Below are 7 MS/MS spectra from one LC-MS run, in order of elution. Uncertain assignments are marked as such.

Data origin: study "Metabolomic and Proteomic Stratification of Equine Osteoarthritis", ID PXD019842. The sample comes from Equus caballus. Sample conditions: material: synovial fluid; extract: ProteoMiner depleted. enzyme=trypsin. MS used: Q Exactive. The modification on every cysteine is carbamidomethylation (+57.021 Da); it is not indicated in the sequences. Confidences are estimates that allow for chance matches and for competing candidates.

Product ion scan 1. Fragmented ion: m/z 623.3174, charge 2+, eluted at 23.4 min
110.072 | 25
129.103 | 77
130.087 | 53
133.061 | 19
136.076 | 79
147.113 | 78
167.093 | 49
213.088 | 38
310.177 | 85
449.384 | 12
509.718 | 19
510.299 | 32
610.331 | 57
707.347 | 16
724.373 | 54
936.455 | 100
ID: PRQIDNPDYK
Match probability: 0.90
Lower-ranked matches: none
Matched intensity: 80%; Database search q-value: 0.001
Annotation: y(1)-18 at 129.103 | y(1)-17 at 130.087 | immonium Y at 136.076 | y(1) at 147.113 | internal-PD at 213.088 | y(2) at 310.177 | b(5) at 610.331 | b(6)-17 at 707.347 | b(6) at 724.373 | b(8) at 936.455

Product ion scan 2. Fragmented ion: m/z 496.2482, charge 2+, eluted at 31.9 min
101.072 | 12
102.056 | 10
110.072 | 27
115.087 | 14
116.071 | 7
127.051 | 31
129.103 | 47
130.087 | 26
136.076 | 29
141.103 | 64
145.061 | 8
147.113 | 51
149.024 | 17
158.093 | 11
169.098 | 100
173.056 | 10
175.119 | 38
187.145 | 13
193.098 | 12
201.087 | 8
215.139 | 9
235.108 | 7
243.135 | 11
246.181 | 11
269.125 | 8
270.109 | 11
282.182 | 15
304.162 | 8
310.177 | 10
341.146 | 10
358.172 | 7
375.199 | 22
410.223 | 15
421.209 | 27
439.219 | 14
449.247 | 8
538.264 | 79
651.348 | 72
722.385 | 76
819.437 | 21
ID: GDPAIYAER
Match probability: 0.99
Lower-ranked matches: none
Matched intensity: 64%; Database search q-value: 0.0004; Taxon: Equus caballus; Peptide ends: one end was not made by the enzyme
Annotation: immonium E at 102.056 | immonium Y at 136.076 | internal-PA-28 at 141.103 | a(2) at 145.061 | y(1)-17 at 158.093 | internal-PA at 169.098 | b(2) at 173.056 | y(1) at 175.119 | internal-AE at 201.087 | internal-YA at 235.108 | b(3) at 270.109 | internal-PAI at 282.182 | y(2) at 304.162 | b(4) at 341.146 | y(3)-17 at 358.172 | y(3) at 375.199 | y(7)^2 at 410.223 | y(4) at 538.264 | y(5) at 651.348 | y(6) at 722.385 | y(7) at 819.437

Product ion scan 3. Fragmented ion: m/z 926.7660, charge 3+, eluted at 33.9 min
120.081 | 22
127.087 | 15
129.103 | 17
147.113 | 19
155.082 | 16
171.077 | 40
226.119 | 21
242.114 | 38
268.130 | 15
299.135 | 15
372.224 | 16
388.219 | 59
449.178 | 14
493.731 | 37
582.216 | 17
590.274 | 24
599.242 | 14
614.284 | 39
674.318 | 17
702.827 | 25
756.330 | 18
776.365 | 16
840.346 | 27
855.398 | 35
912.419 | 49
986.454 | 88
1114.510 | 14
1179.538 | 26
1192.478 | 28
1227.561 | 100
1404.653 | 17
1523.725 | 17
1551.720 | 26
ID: GGP(+15.99)GERGEVGPP(+15.99)GPAGFP(+15.99)GAP(+15.99)GQNGEP(+15.99)GAK
Match probability: 0.35
Lower-ranked matches: something else, probability 0.65
Annotation: immonium F at 120.081 | internal-GP-28 at 127.087 | y(1)-18 at 129.103 | y(1) at 147.113 | internal-GP at 155.082 | internal-GP(+15.99) at 171.077 | internal-GPA at 226.119 | internal-P(+15.99)GA at 242.114 | internal-GPP(+15.99) at 268.130 | internal-P(+15.99)GQ at 299.135 | y(4) at 388.219 | y(10)^2 at 493.731 | b(13)^2 at 590.274 | internal-P(+15.99)GQNGE at 599.242 | y(13)^2 at 614.284 | b(15)^2 at 674.318 | b(16)^2 at 702.827 | b(8) at 756.330 | b(17)^2 at 776.365 | b(9) at 855.398 | b(10) at 912.419 | y(10) at 986.454 | y(12) at 1114.510 | b(13) at 1179.538 | y(13) at 1227.561 | b(16) at 1404.653 | a(17) at 1523.725 | b(17) at 1551.720

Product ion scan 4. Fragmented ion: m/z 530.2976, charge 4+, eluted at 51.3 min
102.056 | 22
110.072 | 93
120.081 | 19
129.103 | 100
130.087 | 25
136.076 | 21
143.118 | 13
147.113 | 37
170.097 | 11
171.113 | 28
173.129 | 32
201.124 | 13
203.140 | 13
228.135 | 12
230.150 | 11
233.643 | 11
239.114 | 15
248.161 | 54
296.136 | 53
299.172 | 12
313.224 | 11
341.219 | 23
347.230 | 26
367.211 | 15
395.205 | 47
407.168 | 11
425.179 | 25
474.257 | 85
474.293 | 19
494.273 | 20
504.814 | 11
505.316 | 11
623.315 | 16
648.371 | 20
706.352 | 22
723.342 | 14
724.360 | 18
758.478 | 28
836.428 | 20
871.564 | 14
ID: GTHVVETVDATHIGQLIVTK
Match probability: 0.99
Lower-ranked matches: none
Matched intensity: 74%; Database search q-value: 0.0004; Taxon: Equus caballus; Peptide ends: one end was not made by the enzyme
Annotation: immonium E at 102.056 | immonium H at 110.072 | y(1)-18 at 129.103 | y(1)-17 at 130.087 | internal-IG-28 at 143.118 | y(1) at 147.113 | internal-IG at 171.113 | internal-TV-28 at 173.129 | internal-TV at 201.124 | y(2)-18 at 230.150 | internal-TH at 239.114 | y(2) at 248.161 | b(3) at 296.136 | internal-IGQ at 299.172 | y(3) at 347.230 | a(4) at 367.211 | b(4) at 395.205 | internal-DATH at 425.179 | b(5) at 494.273 | y(9)^2 at 504.814 | y(9)^2 13C at 505.316 | b(6) at 623.315 | y(12)^2 at 648.371 | b(7)-18 at 706.352 | b(7) at 724.360 | y(7) at 758.478 | y(8) at 871.564

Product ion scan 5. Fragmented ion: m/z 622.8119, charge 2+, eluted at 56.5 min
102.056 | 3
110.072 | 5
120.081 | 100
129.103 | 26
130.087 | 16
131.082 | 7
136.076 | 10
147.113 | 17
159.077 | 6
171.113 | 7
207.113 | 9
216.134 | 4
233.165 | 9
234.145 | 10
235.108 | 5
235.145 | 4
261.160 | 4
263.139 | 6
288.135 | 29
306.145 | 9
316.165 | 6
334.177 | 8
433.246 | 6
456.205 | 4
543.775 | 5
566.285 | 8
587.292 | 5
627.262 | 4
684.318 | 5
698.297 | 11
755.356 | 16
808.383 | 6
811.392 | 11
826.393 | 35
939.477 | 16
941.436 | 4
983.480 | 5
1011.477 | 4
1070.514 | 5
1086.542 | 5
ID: ASFLAAIDEASK plus a sodium ion in place of a proton (+21.982 Da), site not determined
Match probability: 0.90
Lower-ranked matches: none
Taxon: Equus caballus
Annotation: immonium F at 120.081 | y(1)-18 at 129.103 | y(1)-17 at 130.087 | a(2) at 131.082 | y(1) at 147.113 | b(2) at 159.077 | internal-SF-28 at 207.113 | y(2)-18 at 216.134 | internal-FL-28 at 233.165 | y(2) at 234.145 | internal-SF at 235.108 | internal-FL at 261.160 | b(3)-18 at 288.135 | b(3) at 306.145 | y(4) at 456.205 | y(10)^2 at 543.775 | y(11)^2 at 587.292 | y(6) at 684.318 | y(7) at 755.356 | y(8)-18 at 808.383 | y(8) at 826.393 | y(9) at 939.477 | a(10) at 983.480 | b(10) at 1011.477 | y(10) at 1086.542

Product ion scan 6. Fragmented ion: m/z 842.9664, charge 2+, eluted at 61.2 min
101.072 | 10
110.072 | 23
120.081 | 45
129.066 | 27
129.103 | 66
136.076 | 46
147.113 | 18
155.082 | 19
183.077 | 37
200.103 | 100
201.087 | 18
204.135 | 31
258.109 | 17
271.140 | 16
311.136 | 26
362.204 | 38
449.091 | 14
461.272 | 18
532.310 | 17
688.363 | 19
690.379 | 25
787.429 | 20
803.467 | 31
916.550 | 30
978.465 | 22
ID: AQAGAEQLLLSAAVSAGK
Match probability: 0.99
Lower-ranked matches: none
Matched intensity: 72%; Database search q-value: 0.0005; Taxon: Equus caballus; Peptide ends: one end was not made by the enzyme
Annotation: immonium Q at 101.072 | internal-AG at 129.066 | y(1)-18 at 129.103 | y(1) at 147.113 | b(2)-17 at 183.077 | b(2) at 200.103 | internal-AE at 201.087 | y(2) at 204.135 | internal-EQ at 258.109 | b(3) at 271.140 | b(4)-17 at 311.136 | y(4) at 362.204 | y(5) at 461.272 | y(6) at 532.310 | y(8) at 690.379 | y(9) at 803.467 | y(10) at 916.550

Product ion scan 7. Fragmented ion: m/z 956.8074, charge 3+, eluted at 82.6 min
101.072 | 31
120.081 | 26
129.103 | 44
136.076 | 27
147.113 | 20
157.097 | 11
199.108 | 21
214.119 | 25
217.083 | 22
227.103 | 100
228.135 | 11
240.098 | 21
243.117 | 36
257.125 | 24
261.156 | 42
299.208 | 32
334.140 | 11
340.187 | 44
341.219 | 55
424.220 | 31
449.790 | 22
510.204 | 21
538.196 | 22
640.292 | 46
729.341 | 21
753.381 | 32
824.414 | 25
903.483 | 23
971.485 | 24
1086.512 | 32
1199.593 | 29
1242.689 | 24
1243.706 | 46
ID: VGGISEADISEQGVQQALDFALSEYNK
Match probability: 0.90
Lower-ranked matches: none
Matched intensity: 53%; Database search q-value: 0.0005; Taxon: Equus caballus; Peptide ends: one end was not made by the enzyme
Annotation: immonium Q at 101.072 | immonium F at 120.081 | a(2) at 129.103 | immonium Y at 136.076 | y(1) at 147.113 | b(2) at 157.097 | b(3) at 214.119 | internal-SE at 217.083 | internal-VQ at 228.135 | internal-QQ at 257.125 | y(2) at 261.156 | internal-DFA at 334.140 | y(3) at 424.220 | y(5) at 640.292 | b(8) at 729.341 | y(6) at 753.381 | y(7) at 824.414 | y(8) at 971.485 | y(9) at 1086.512 | y(10) at 1199.593